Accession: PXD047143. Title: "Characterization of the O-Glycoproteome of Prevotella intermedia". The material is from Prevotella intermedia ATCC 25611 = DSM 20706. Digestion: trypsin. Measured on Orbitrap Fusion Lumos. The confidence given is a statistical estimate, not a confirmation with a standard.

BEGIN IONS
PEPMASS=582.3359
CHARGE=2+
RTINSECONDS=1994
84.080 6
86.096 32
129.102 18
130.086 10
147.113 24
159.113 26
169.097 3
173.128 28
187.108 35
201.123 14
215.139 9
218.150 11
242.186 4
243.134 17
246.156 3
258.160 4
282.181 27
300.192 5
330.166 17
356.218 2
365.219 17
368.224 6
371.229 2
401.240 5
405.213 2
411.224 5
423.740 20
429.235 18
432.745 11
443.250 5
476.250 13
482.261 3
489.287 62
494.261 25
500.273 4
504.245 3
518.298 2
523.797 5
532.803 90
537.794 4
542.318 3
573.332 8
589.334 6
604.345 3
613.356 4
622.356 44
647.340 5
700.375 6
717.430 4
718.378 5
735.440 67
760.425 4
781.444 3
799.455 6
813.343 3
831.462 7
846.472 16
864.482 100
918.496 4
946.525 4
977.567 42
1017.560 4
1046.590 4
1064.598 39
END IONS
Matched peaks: 147.113 [y1], 218.150 [y2], 365.219 [y3], 494.261 [y4], 622.356 [y5], 735.440 [y6], 368.224 [y6 2+], 864.482 [y7], 432.745 [y7 2+], 977.567 [y8], 489.287 [y8 2+], 1064.598 [y9], 532.803 [y9 2+], 187.108 [b2], 300.192 [b3], 429.235 [b4], 542.318 [b5], 799.455 [b7], 946.525 [b8], 1017.560 [b9], 129.102 [y1-H2O], 130.086 [y1-NH3], 201.123 [y2-NH3], 476.250 [y4-H2O], 604.345 [y5-H2O], 717.430 [y6-H2O], 846.472 [y7-H2O], 423.740 [y7-H2O 2+], 1046.590 [y9-H2O], 523.797 [y9-H2O 2+], 169.097 [b2-H2O], 282.181 [b3-H2O], 411.224 [b4-H2O], 781.444 [b7-H2O], 159.113 [a2], 401.240 [a4], 573.332 [parent-H2O 2+], 215.139 [internal IE-CO], 242.186 [internal IK], 243.134 [internal IE], 330.166 [internal SIE], 356.218 [internal IEI], 371.229 [internal EIK], 405.213 [internal KEF], 443.250 [internal SIEI], 500.273 [internal EIKE], 518.298 [internal IKEF], 84.080 [K-NH3 immonium], 86.096 [L/I immonium]
Matches: {"VSIEIKEFAK": "99%"}
PTMs: none
Elemental formula: C54H90N12O16
Theoretical neutral mass: 1162.6598 Da
Mass error: -2.2 ppm
Intensity explained: 91%
Cleavages seen: 9 of 9
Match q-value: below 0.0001
Precursor neutral mass: 1162.657 Da